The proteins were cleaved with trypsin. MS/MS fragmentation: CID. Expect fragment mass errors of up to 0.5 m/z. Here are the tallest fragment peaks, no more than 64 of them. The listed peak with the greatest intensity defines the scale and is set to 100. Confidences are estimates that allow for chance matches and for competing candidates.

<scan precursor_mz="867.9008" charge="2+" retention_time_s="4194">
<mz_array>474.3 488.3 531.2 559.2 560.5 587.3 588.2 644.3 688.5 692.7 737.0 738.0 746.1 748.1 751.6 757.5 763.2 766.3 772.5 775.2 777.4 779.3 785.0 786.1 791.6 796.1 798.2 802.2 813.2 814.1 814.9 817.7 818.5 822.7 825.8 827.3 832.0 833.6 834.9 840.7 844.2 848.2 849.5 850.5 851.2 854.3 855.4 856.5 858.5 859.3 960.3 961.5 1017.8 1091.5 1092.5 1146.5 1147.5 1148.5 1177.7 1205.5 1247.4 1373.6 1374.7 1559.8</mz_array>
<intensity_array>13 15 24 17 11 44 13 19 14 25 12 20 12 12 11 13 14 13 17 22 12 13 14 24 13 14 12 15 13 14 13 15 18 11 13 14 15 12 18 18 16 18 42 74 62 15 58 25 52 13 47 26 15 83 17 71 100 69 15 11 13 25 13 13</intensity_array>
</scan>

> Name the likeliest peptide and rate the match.
GWDEGVMGMQLGEVAR
Reliability: 98%

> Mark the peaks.
mz,ion
474.3,y4
531.2,y5
772.5,y7
960.3,y9
1091.5,y10
1247.4,y12
488.3,b4
775.2,b7
644.3,y6 or b6
858.5,parent-H2O(2+)
961.5,y9 isotope
1092.5,y10 isotope

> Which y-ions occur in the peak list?
y4, y5, y7, y9, y10 and y12.

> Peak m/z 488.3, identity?
Peak at m/z 488.3, assigned b4: the first 4 residues (GWDE), charge 1+.